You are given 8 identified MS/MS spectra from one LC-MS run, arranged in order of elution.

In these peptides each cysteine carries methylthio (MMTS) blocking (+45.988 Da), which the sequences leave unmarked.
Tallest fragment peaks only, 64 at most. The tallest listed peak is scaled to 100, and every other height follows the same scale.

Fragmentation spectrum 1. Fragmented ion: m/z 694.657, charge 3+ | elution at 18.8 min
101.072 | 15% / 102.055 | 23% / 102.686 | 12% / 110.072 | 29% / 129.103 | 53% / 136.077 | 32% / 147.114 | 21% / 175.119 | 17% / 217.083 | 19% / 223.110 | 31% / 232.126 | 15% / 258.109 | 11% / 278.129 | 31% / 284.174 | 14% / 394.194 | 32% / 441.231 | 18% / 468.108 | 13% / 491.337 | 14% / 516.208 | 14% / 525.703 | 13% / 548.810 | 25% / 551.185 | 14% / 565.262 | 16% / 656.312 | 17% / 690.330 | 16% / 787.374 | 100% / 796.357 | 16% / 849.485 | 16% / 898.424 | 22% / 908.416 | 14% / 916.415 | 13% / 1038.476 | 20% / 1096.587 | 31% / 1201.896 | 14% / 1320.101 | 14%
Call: VKEYM(+15.99)EIEQEPYNEHK
Conf.: 90%
Also possible: none
Cleavages seen: 7 of 15
Peak annotations: y6 787.37 | y1-H2O 129.10 | Y immonium 136.08 | y6²⁺ 394.19 | H immonium 110.07 | E immonium 102.06 | y7-H2O 898.42 | y1 147.11 | b8 1038.48 | b6 796.36 | y5 690.33 | Q immonium 101.07 | y2 284.17 | y7 916.42

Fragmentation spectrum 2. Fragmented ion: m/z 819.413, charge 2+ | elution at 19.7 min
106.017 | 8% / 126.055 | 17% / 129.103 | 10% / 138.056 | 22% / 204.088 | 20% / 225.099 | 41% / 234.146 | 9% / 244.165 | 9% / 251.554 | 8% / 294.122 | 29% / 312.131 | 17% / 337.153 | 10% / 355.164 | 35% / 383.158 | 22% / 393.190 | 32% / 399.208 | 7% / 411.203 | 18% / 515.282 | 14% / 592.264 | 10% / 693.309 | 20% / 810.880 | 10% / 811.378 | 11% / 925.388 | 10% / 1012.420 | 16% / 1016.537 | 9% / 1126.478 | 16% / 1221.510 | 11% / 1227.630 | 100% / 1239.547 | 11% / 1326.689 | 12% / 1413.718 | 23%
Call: SHSVPDLNTATPSSPK
Conf.: 90%
Also possible: none
Cleavages seen: 5 of 15
Peak annotations: y12 1227.63 | b2 225.10 | b4-H2O 393.19 | b3-H2O 294.12 | y14 1413.72 | b4 411.20 | b3 312.13 | y5 515.28 | y13 1326.69 | y1-H2O 129.10 | y2 244.17

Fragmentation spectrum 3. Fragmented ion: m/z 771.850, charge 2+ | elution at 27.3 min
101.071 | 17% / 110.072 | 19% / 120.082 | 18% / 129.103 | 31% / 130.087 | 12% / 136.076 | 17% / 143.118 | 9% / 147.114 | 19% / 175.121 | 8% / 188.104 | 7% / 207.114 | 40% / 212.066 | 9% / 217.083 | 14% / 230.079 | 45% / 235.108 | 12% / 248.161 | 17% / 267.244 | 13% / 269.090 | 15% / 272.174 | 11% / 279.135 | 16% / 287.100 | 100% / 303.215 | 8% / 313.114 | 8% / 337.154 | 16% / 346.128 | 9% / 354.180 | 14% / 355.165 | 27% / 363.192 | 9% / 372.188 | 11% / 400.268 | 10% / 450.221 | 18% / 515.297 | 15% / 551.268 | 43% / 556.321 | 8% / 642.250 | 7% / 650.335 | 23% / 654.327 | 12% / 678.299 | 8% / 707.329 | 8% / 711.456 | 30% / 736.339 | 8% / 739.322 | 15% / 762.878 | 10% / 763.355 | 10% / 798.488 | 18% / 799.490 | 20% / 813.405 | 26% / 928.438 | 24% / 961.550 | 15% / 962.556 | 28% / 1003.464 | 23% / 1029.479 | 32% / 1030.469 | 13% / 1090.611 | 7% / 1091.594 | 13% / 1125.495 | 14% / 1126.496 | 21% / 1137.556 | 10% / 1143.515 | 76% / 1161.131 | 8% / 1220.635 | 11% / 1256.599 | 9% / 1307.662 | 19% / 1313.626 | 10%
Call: DNGINTDYVTSDTK
Conf.: 99%
Also possible: none
Cleavages seen: 12 of 13
Peak annotations: b3 287.10 | y10 1143.52 | b2 230.08 | y5 551.27 | y9 1029.48 | y1-H2O 129.10 | y7 813.41 | y8 928.44 | y6 650.34 | y10-NH3 1126.50 | y1 147.11 | y4 450.22 | y2 248.16 | Y immonium 136.08 | b3-H2O 269.09 | y10-H2O 1125.50 | internal TD 217.08 | y1-NH3 130.09 | y12 1313.63 | y11 1256.60 | y3 363.19 | b2-H2O 212.07

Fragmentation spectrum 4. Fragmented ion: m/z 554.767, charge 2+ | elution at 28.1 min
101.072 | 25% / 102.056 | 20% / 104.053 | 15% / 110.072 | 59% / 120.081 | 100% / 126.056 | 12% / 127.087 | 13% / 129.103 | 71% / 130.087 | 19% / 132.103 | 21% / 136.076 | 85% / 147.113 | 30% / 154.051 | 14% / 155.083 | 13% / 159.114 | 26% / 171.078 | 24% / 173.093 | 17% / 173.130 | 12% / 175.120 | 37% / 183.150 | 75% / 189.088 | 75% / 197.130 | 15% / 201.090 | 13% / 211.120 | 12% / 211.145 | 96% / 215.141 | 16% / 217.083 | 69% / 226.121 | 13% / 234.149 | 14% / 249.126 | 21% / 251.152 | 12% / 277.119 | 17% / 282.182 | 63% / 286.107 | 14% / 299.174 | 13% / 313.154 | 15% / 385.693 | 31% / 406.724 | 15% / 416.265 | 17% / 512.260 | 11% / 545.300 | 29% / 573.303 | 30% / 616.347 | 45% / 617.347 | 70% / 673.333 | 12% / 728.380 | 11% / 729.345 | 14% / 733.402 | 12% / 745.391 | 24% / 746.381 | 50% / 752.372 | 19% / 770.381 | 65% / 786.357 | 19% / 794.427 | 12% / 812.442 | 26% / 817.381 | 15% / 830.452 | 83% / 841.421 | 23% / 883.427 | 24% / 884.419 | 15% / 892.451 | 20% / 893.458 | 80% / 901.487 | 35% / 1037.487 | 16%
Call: SEFEAEIQR
Conf.: 99%
Also possible: none
Cleavages seen: 6 of 8
Peak annotations: F immonium 120.08 | a2 189.09 | b2 217.08 | y5 616.35 | y1 175.12 | y4 545.30 | Q immonium 101.07 | y6 745.39 | y7 892.45 | E immonium 102.06 | y3 416.27

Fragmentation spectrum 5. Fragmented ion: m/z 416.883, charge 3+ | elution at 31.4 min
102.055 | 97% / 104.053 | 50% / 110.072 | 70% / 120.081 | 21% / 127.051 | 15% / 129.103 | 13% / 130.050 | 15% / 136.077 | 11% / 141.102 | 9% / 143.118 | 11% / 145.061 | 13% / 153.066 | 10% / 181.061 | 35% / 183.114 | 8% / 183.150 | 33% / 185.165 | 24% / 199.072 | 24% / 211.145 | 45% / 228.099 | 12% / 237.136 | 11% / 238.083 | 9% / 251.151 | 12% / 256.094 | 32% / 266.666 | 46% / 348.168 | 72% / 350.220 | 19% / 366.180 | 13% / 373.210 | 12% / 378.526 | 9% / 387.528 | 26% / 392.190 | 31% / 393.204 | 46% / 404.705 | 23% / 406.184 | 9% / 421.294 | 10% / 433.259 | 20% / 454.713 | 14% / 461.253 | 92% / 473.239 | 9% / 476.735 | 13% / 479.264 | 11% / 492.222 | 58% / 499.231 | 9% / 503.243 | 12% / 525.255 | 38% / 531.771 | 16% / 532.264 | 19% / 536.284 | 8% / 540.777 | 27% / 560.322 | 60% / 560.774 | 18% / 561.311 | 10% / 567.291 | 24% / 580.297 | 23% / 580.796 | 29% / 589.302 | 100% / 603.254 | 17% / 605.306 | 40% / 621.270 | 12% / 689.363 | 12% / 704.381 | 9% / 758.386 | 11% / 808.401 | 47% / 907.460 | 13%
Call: MPLVPTHYYK
Conf.: 90%
Also possible: none
Cleavages seen: 3 of 9
Peak annotations: H immonium 110.07 | M immonium 104.05 | y6 808.40 | y6²⁺ 404.71 | y1-H2O 129.10 | y7 907.46 | Y immonium 136.08 | y3 473.24

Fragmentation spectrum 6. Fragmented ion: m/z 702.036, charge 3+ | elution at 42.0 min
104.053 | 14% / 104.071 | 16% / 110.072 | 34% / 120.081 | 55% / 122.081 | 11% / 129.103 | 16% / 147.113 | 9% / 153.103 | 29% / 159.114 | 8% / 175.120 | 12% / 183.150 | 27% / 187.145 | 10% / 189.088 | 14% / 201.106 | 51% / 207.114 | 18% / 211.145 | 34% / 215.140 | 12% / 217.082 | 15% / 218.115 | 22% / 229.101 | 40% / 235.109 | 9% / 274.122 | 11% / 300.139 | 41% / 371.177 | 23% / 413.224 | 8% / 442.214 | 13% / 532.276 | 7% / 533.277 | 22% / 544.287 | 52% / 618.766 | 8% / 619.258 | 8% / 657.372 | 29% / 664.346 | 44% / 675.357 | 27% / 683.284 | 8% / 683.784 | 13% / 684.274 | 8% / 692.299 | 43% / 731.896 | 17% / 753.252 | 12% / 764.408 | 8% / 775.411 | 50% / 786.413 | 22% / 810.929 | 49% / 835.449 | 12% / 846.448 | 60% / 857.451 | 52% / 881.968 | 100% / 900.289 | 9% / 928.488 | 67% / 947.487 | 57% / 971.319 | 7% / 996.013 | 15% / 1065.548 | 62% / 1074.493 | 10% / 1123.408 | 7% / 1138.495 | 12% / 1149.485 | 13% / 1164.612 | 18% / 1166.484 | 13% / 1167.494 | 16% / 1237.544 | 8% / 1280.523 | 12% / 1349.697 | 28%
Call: IPMAAASIGQVHAAELPSGQR
Conf.: 99%
Also possible: none
Cleavages seen: 16 of 20
Peak annotations: y18²⁺ 881.97 | y9 928.49 | y10 1065.55 | y17²⁺ 846.45 | y19²⁺ 947.49 | y8 857.45 | y5 544.29 | internal PM-CO 201.11 | y15²⁺ 775.41 | y16²⁺ 810.93 | y20³⁺ 664.35 | internal PMA 300.14 | internal PM 229.10 | b2 211.15 | H immonium 110.07 | y6 657.37 | y13 1349.70 | y13²⁺ 675.36 | a2 183.15 | internal PMAA 371.18 | y7 786.41 | y10²⁺ 533.28 | y11 1164.61 | y14²⁺ 731.90 | y20²⁺ 996.01 | M immonium 104.05 | internal PMAAA 442.21 | y1 175.12 | internal MAA 274.12 | b4 413.22

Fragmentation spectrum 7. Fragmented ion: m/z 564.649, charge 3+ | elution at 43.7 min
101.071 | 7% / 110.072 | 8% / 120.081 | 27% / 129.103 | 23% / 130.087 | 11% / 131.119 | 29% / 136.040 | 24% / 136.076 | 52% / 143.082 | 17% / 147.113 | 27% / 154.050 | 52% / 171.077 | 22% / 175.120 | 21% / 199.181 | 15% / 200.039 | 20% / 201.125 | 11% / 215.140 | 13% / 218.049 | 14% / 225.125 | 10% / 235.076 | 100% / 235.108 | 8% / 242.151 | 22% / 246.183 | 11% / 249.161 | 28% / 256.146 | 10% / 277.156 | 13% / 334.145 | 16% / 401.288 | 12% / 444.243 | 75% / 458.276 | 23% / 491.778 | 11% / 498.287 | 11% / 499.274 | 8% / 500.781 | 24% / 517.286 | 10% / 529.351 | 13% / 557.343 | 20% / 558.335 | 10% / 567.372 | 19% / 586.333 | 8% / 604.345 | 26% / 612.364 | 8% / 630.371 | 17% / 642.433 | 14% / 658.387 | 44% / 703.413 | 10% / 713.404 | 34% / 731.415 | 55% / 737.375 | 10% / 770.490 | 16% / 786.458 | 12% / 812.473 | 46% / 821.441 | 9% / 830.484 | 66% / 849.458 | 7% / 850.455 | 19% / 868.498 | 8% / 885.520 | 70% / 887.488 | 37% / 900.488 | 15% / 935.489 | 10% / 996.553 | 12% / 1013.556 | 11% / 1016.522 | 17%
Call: KLDTSLYNVTVVSPR
Conf.: 90%
Also possible: none
Cleavages seen: 6 of 14
Peak annotations: Y immonium 136.08 | b6 658.39 | y4 458.28 | y1 175.12 | y5 557.34 | b8 935.49 | b7 821.44
Apparently also in the isolation window: LQDQLQLIR [z=2] - b2 242.15 | y3 401.29 | y4 529.35 | y5 642.43 | y6 770.49 | y7 885.52

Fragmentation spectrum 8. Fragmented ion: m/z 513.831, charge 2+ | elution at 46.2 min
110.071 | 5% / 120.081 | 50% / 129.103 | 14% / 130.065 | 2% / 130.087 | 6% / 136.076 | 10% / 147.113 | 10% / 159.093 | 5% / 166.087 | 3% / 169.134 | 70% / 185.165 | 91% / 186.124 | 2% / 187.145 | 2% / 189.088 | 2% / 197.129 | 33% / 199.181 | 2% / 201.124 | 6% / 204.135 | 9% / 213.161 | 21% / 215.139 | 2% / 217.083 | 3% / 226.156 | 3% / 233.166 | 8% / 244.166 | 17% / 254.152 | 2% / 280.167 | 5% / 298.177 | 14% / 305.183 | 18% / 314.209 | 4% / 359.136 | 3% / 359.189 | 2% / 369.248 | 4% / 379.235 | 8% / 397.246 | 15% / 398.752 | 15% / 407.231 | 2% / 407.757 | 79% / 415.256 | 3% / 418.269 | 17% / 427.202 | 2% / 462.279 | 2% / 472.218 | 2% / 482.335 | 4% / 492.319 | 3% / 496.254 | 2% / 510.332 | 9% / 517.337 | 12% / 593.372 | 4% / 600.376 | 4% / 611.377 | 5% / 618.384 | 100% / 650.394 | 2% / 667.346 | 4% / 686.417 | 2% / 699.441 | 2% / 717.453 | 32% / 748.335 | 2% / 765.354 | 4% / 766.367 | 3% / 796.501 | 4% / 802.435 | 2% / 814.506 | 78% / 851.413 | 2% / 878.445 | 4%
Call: VIPVTVLTGK
Conf.: 99%
Also possible: none
Cleavages seen: 8 of 9
Peak annotations: y6 618.38 | a2 185.17 | y8²⁺ 407.76 | y8 814.51 | internal PV-CO 169.13 | internal PV 197.13 | y7 717.45 | b2 213.16 | y3 305.18 | y4 418.27 | y8-H2O²⁺ 398.75 | internal PVTV 397.25 | y1-H2O 129.10 | internal PVT 298.18 | y5 517.34 | y1 147.11 | y2 204.14 | b5 510.33 | y1-NH3 130.09 | internal VT 201.12 | internal PVTVLT 611.38 | internal PVT-H2O 280.17 | y6-H2O 600.38 | a5 482.34 | internal TVL 314.21 | y8-H2O 796.50 | internal TVLT 415.26 | b5-H2O 492.32 | y7-H2O 699.44 | y2-H2O 186.12 | internal LT 215.14 | internal LT-CO 187.15

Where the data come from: Material from Saccharomyces cerevisiae was analysed. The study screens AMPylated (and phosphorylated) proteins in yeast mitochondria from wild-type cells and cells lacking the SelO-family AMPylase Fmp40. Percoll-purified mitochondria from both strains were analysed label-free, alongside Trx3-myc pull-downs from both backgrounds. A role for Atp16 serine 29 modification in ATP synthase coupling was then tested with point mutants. Sample details: material: mitochondria; method: Orbitrap Exploris 480, DDA positive mode. The peptides come from proteins digested with trypsin.